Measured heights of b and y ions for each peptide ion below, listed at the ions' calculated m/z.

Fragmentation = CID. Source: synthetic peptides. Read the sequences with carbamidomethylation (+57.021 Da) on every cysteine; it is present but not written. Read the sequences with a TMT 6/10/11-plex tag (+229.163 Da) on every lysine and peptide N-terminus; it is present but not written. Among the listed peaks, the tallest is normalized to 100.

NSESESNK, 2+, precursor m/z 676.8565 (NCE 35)
344.21 26 b1
376.28 24 y1
431.25 18 b2
490.32 15 y2
560.29 78 b3
577.35 100 y3
647.32 17 b4
706.39 20 y4
776.36 72 b5
793.43 91 y5
863.39 22 b6
922.47 25 y6
977.44 33 b7
1009.50 58 y7

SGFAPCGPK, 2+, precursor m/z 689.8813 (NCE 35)
317.20 4 b1
374.22 6 b2
376.28 6 y1
394.22 2 y5^2+
473.33 13 y2
521.29 40 b3
530.35 16 y3
592.33 60 b4
787.43 100 y5
849.41 8 b6
858.47 23 y6
906.43 9 b7
1005.54 5 y7
1062.56 10 y8

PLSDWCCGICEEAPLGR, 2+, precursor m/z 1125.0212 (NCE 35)
440.31 9 b2
442.28 10 y4
513.31 23 y5
527.34 8 b3
642.36 84 y6
771.40 6 y7
828.45 9 b5
931.43 16 y8
961.91 1 y16^2+
988.48 11 b6
1044.51 4 y9
1101.54 14 y10
1148.51 6 b7
1205.53 9 b8
1261.57 11 y11
1318.61 24 b9
1421.60 17 y12
1478.64 6 b10
1607.69 100 b11
1722.70 10 y14
1736.73 30 b12
1807.77 21 b13
1809.74 16 y15
1922.82 3 y16

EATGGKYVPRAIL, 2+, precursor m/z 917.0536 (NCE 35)
359.21 19 b1
416.26 3 y7^2+
430.25 14 b2
472.32 2 y4
501.80 5 b6^2+
531.30 9 b3
569.38 57 y5
583.33 19 b7^2+
588.32 7 b4
594.89 2 y8^2+
623.40 5 y9^2+
632.87 38 b8^2+
645.34 5 b5
651.91 10 y10^2+
668.45 12 y6
681.40 7 b9^2+
702.43 14 y11^2+
737.95 98 y12^2+
759.45 69 b10^2+
794.96 66 b11^2+
831.51 19 y7
851.51 100 b12^2+
1002.60 21 b6
1165.66 34 b7
1188.77 3 y8
1245.79 9 y9
1264.73 53 b8
1302.81 26 y10
1403.86 14 y11
1474.89 22 y12

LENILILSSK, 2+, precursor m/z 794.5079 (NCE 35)
343.25 15 b1
376.28 17 y1
445.30 3 y6^2+
463.31 26 y2
472.30 31 b2
550.34 69 y3
558.86 1 y8^2+
586.34 56 b3
663.42 100 y4
699.42 77 b4
776.51 74 y5
812.51 81 b5
889.59 86 y6
925.59 87 b6
1002.68 19 y7
1038.68 50 b7
1116.72 38 y8
1125.71 17 b8
1212.74 2 b9
1245.76 29 y9

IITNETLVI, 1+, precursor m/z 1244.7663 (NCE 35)
456.34 4 b2
557.39 3 b3
671.43 4 b4
800.47 16 b5
901.52 25 b6
902.52 1 y8
1014.60 59 b7
1113.67 100 b8

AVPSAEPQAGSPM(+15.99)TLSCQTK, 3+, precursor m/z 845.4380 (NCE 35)
301.21 4 b1
376.28 26 y1
400.28 20 b2
426.73 1 y5^2+
477.32 17 y2
483.27 2 y6^2+
497.33 2 b3
584.36 4 b4
605.38 13 y3
655.84 68 y9^2+
727.86 18 y11^2+
765.41 23 y4
784.44 100 b6
827.41 29 y13^2+
852.44 85 y5
881.49 7 b7
940.46 2 y15^2+
965.53 9 y6
975.98 2 y16^2+
1009.55 24 b8
1019.49 2 y17^2+
1066.58 9 y7
1068.02 8 y18^2+
1080.59 76 b9
1117.55 5 y19^2+
1137.61 14 b10
1213.61 6 y8
1224.64 48 b11
1310.66 26 y9
1397.70 3 y10
1454.72 5 y11
1468.73 1 b13
1682.86 2 b15

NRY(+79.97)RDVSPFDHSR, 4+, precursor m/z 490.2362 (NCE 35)
175.12 8 y1
200.11 10 y3^2+
250.66 1 b2^2+
253.46 1 y6^3+
257.62 4 y4^2+
262.15 10 y2
300.49 1 b4^3+
315.49 4 y8^3+
331.16 1 y5^2+
338.83 33 b5^3+
344.21 2 b1
353.83 2 y9^3+
372.18 7 b3^2+
379.68 19 y6^2+
399.21 35 y3
400.86 19 b7^3+
405.87 2 y10^3+
423.20 10 y7^2+
433.21 15 b8^3+
450.23 7 b4^2+
472.73 100 y8^2+
482.24 34 b9^3+
500.31 2 b2
507.74 18 b5^2+
514.24 29 y4
520.58 87 b10^3+
530.25 5 y9^2+
557.27 8 b6^2+
566.26 11 b11^3+
595.28 3 b12^3+
600.79 24 b7^2+
649.32 3 b8^2+
661.31 8 y5
722.85 11 b9^2+
758.36 11 y6
780.36 28 b10^2+
845.39 1 y7
944.46 3 y8

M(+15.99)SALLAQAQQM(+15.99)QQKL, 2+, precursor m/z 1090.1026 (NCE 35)
489.36 20 y2
648.36 40 b4
761.44 60 b5
832.48 40 b6
960.54 80 b7
1020.57 20 y6
1024.56 100 b14^2+
1031.58 40 b8
1148.63 40 y7
1219.67 60 y8
1287.69 20 b10
1347.73 40 y9
1418.76 60 y10
1531.85 20 y11

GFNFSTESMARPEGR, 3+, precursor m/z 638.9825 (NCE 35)
232.14 21 y2
287.19 2 b1
343.19 2 y6^2+
434.26 3 b2
452.23 32 y8^2+
458.24 15 y4
548.30 13 b3
567.27 2 y10^2+
610.79 5 y11^2+
614.34 3 y5
684.32 3 y12^2+
685.37 2 y6
695.37 8 b4
729.36 17 b11^2+
741.34 3 y13^2+
777.88 4 b12^2+
782.40 8 b5
814.88 2 y14^2+
842.40 100 b13^2+
870.91 16 b14^2+
883.45 5 b6
903.45 1 y8
1012.49 11 b7
1099.53 3 b8

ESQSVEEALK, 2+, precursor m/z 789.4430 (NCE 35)
359.21 39 b1
376.28 90 y1
446.24 23 b2
489.36 52 y2
560.40 99 y3
574.30 47 b3
661.34 52 b4
689.44 78 y4
760.40 60 b5
818.48 71 y5
889.45 85 b6
917.55 48 y6
1004.58 67 y7
1018.49 100 b7
1089.53 75 b8
1132.64 14 y8
1202.61 81 b9
1219.67 72 y9

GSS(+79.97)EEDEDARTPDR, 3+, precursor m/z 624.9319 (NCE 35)
175.12 2 y1
244.63 2 y4^2+
358.20 100 y6^2+
374.22 3 b2
387.20 8 y3
415.71 13 y7^2+
480.23 50 y8^2+
488.25 9 y4
537.74 16 y9^2+
541.22 16 b3
602.27 73 y10^2+
644.35 6 y5
666.79 14 y11^2+
670.26 3 b4
693.27 6 b10^2+
715.38 3 y6
743.80 4 b11^2+
750.29 2 y12^2+
792.32 12 b12^2+
793.80 5 y13^2+
799.31 7 b5
830.41 3 y7
849.84 35 b13^2+
914.33 13 b6
959.45 2 y8
1043.38 4 b7
1074.48 5 y9
1158.40 13 b8

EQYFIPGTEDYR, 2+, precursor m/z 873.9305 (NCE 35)
338.18 75 y2
359.21 11 b1
453.21 5 y3
487.27 13 b2
650.33 21 b3
683.30 1 y5
740.32 4 y6
797.40 63 b4
837.37 74 y7
910.49 100 b5
950.46 11 y8
1007.54 2 b6
1064.56 1 b7
1097.53 13 y9
1165.61 2 b8
1260.59 9 y10
1294.65 5 b9
1388.65 6 y11
1409.68 61 b10
1572.74 3 b11